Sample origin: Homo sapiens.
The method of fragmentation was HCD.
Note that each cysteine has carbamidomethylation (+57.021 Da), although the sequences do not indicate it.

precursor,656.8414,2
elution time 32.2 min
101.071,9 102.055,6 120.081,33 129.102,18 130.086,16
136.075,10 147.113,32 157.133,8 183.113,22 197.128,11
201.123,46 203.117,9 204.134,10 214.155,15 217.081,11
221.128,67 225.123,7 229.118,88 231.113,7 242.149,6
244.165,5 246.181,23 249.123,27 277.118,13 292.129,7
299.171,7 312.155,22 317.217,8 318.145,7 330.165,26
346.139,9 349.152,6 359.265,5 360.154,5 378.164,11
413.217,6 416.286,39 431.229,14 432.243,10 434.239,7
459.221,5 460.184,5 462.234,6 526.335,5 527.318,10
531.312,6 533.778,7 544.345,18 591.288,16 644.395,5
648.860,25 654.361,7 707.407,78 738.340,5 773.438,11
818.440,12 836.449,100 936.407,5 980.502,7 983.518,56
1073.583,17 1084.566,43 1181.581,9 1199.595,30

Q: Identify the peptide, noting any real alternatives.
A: LDTFEYQGLVK (very strong)

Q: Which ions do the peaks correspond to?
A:
ion	m/z
y1	147.113
y2	246.181
y3	359.265
y4	416.286
y5	544.345
y6	707.407
y7	836.449
y8	983.518
y9	1084.566
y10	1199.595
b2	229.118
b3	330.165
y1-H2O	129.102
y1-NH3	130.086
y5-NH3	527.318
y7-H2O	818.440
y9-H2O++	533.778
y10-H2O	1181.581
b3-H2O	312.155
b4-H2O	459.221
b8-H2O	936.407
a2	201.123
int(DT)	217.081
int(TF-CO)	221.128
int(TF-H2O)	231.113
int(TF)	249.123
int(FE)	277.118
int(YQ)	292.129
int(QGL)	299.171
int(YQG)	349.152
int(TFE-H2O)	360.154
int(TFE)	378.164
int(YQGL)	462.234
imm Q	101.071
imm E	102.055
imm F	120.081
imm Y	136.075

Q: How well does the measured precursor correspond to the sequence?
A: The theoretical value, m/z 656.8428, yields a relative error of -2.1 ppm.

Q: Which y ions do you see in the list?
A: y1, y2, y3, y4, y5, y6, y7, y8, y9 and y10.